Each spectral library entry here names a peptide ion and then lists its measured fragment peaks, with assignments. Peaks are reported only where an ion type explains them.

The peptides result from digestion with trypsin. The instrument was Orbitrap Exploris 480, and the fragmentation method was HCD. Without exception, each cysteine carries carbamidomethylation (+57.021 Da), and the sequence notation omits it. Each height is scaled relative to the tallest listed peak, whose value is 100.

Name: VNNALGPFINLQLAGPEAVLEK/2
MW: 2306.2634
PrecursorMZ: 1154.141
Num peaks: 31
147.113 14 y1
214.119 32 b2
229.093 18 int. NN
245.129 11 int. PF
276.156 13 y2
299.172 12 int. NAL
300.131 41 int. NNA
302.150 14 int. GPF
328.162 43 b3
371.204 14 a4
382.172 12 b4-17
389.240 36 y3
399.199 67 b4
413.214 23 int. NNAL
472.256 11 int. PFIN
488.308 17 y4
495.256 11 b5-17
512.283 15 b5
552.276 13 b6-17
559.345 17 y5
713.397 11 int. PFINLQ
785.440 37 y7
842.461 100 y8
913.498 74 y9
1026.582 48 y10
1137.617 25 y11-17
1267.725 27 y12
1381.768 62 y13
1494.853 17 y14
1738.973 27 y16
1795.994 41 y17
Match confidence: 99%

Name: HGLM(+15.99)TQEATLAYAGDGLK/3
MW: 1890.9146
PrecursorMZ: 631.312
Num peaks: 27
110.071 45 imm(H)
129.102 59 y1-18
130.086 23 y1-17
136.076 76 imm(Y)
147.113 40 y1
173.092 15 int. AT
187.144 39 int. TL-28
215.139 15 int. TL
317.219 34 y3
333.655 16 b6-18^2+
407.183 26 b7^2+
455.207 26 b4
484.219 25 b9-18^2+
489.267 39 y5
493.224 17 b9^2+
538.243 12 b5-18
556.255 13 b5
560.304 52 y6
684.312 34 b6
723.367 89 y7
794.404 100 y8
813.355 43 b7
884.392 24 b8
907.491 28 y9
967.429 57 b9-18
985.440 28 b9
1008.536 23 y10
Match confidence: 99%